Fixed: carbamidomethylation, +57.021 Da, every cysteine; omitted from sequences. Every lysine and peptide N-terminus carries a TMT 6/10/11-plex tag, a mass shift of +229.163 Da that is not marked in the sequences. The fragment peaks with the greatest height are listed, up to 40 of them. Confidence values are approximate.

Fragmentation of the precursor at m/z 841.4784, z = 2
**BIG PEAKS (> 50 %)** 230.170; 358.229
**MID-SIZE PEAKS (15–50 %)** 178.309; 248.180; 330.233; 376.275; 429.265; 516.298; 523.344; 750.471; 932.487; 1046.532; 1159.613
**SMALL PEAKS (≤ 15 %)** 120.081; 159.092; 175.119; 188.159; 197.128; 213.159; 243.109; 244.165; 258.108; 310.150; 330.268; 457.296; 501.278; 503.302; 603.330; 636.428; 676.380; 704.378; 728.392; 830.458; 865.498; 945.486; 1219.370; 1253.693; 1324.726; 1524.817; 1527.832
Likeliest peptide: QASSTLDNLFK (prob. 99%)
PTMs: only the fixed ones
Chemical formula: C69[13C]8H126N16[15N]2O23
Matched intensity: 72%
Bond coverage: 10 of 10
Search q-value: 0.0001
Source protein: Protein S100 (S100g, Q91XG5)
Residues the ladder does not order: none
Assigned peaks: 120.081 = immonium F | 230.170 = intact tag | 330.233 = a1 | 358.229 = b1 | 376.275 = y1 | 429.265 = b2 | 516.298 = b3 | 523.344 = y2 | 603.330 = b4 | 636.428 = y3 | 676.380 = a5 | 704.378 = b5 | 750.471 = y4 | 865.498 = y5 | 932.487 = b7 | 1046.532 = b8 | 1159.613 = b9 | 1253.693 = y9 | 1324.726 = y10

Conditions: Sample from Mus musculus. The sample: material: jejunal tissue. Protease: trypsin. Setup: Orbitrap Fusion Lumos, HCD.